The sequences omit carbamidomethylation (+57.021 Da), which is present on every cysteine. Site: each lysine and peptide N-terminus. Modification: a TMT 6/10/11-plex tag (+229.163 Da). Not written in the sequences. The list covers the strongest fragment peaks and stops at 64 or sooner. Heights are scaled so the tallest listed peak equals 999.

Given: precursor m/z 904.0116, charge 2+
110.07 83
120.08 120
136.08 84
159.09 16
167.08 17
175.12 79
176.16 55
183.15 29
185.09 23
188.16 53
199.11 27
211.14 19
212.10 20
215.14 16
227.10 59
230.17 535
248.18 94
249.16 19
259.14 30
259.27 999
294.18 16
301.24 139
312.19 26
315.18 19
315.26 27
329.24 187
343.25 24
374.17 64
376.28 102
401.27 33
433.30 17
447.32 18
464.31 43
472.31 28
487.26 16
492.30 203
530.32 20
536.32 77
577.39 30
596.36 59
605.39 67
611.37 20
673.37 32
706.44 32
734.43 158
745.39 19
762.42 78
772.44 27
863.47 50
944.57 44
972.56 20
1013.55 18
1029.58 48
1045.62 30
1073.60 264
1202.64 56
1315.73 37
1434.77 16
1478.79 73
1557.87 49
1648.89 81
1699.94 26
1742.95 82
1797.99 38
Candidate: VYIEPLTPEFLTR
Match confidence: almost certain, 99%
Modifications: only the fixed ones | Elemental formula: C83[13C]4H136N17[15N]O23 | Calculated mass: 1806.0130 Da | Mass error: -2.4 ppm | Cleavages seen: 8 of 12 | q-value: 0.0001 | Organism: Bacillus subtilis
Identified fragments: intact tag 230.17; y9 1073.60; b2 492.30; b1 329.24; b4 734.43; a1 301.24; imm. F 120.08; imm. Y 136.08; y1 175.12; y6 762.42; y4 536.32; y12 1478.79; b3 605.39; internal PEF 374.17; y10 1202.64; y7 863.47; b6 944.57; a2 464.31; y11 1315.73; a4 706.44; y2-NH3 259.14; b7 1045.62; a3 577.39; internal PLT 312.19; y6-NH3 745.39; internal PLT-H2O 294.18; internal PEFL 487.26

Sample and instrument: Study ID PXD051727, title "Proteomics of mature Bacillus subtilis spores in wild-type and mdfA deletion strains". The sample was taken from Bacillus subtilis PY79. The sample: strain: PY79; material: mature spores; extract: high pH reversed-phase peptide fraction; fraction: 5. Proteins were digested with trypsin. MS used: Orbitrap Fusion.